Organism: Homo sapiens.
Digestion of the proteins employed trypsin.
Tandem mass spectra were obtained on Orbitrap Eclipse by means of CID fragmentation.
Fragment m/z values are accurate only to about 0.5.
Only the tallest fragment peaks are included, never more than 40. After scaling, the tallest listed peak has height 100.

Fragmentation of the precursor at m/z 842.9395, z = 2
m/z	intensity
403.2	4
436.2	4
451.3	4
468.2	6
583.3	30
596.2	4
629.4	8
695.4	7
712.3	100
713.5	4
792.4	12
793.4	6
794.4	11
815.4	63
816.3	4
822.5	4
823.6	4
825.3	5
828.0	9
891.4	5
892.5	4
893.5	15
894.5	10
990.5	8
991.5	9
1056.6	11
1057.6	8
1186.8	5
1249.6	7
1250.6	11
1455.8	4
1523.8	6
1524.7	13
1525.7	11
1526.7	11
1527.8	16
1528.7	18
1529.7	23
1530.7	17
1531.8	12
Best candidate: (tmtpro)-MC(cam)VVVYPEVER [90%]
Mods: a TMTpro tag on the N-terminus and carbamidomethylation on C2
Theoretical neutral mass: 1683.8649 Da
Error: -0.3 ppm
Matched intensity: 24%
Protein match: Large neutral amino acids transporter small subunit 2 (SLC7A8, Q9UHI5)
Residues whose order the peaks leave open: P7-E8, V9-R11
Ion assignments:
403.2	4	y(3)
436.2	4	b(1)
451.3	4	?
468.2	6	?
583.3	30	?
596.2	4	b(2)
629.4	8	y(5)
695.4	7	b(3)
712.3	100	?
713.5	4	?
792.4	12	y(6)
793.4	6	y(6) iso1
794.4	11	b(4)
815.4	63	?
816.3	4	?
822.5	4	?
823.6	4	?
825.3	5	?
828.0	9	?
891.4	5	y(7)
892.5	4	?
893.5	15	b(5)
894.5	10	b(5) iso1
990.5	8	y(8)
991.5	9	?
1056.6	11	b(6)
1057.6	8	b(6) iso1
1186.8	5	?
1249.6	7	y(10)
1250.6	11	?
1455.8	4	?
1523.8	6	?
1524.7	13	?
1525.7	11	?
1526.7	11	?
1527.8	16	?
1528.7	18	?
1529.7	23	?
1530.7	17	?
1531.8	12	?